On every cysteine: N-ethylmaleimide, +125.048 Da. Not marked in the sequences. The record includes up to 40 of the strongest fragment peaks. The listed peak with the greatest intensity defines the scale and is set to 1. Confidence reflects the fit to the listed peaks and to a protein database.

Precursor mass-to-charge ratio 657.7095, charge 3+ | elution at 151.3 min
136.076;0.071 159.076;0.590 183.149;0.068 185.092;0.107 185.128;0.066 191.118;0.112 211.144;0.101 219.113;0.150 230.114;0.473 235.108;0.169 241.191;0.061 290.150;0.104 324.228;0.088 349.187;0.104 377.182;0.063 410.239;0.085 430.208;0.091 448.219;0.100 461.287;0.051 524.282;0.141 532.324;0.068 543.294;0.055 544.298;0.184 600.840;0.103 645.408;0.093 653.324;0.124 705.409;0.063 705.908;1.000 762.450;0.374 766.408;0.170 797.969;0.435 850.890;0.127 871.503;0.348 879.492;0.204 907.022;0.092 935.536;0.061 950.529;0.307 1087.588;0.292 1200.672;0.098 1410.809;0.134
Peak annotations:
- 185.128: y1 +R(+10)
- 410.239: y3 +PQ
- 524.282: y4 +N
- 653.324: y5 +E
- 766.408: y6 +L
- 879.492: y7 +L
- 950.529: y8 +A
- 1087.588: y9 +H
- 544.298: y9^2+
- 1200.672: y10 +L
- 600.840: y10^2+
- 1410.809: y12 +PI
- 705.908: y12^2+
- 762.450: y13^2+ +L
- 797.969: y14^2+ +A
- 871.503: y15^2+ +F
- 907.022: y16^2+ +A
- 935.536: y17^2+ +G
- 159.076: b2 +TG
- 230.114: b3 +A
- 377.182: b4 +F
- 448.219: b5 +A
- 430.208: b5-H2O
- 543.294: b6-H2O
- 349.187: a4
- 183.149: int. LP-CO
- 191.118: int. AF-CO
- 211.144: int. LP
- 219.113: int. AF
- 290.150: int. AFA
- 324.228: int. LPI
- 461.287: int. PILH
- 532.324: int. PILHA
- 645.408: int. PILHAL
Interpretation: TGAFALPILHALLENPQR(+10)
Confidence: firm
Calculated mass: 1970.0977 Da; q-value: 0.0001; Protein match: ATP-dependent RNA helicase DDX47 (pths, Q9VIF6); Protein's organism: Drosophila melanogaster; Observed mass: 1970.107 Da

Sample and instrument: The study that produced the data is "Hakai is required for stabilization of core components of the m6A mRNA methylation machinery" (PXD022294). Sample species: Drosophila melanogaster. The sample: strain: S2R+; material: cells; silac mix: Hakai knockdown (heavy) vs lacZ control knockdown (light), forward. The proteins were cleaved with trypsin. Instrument: Q Exactive Plus; fragmentation: HCD.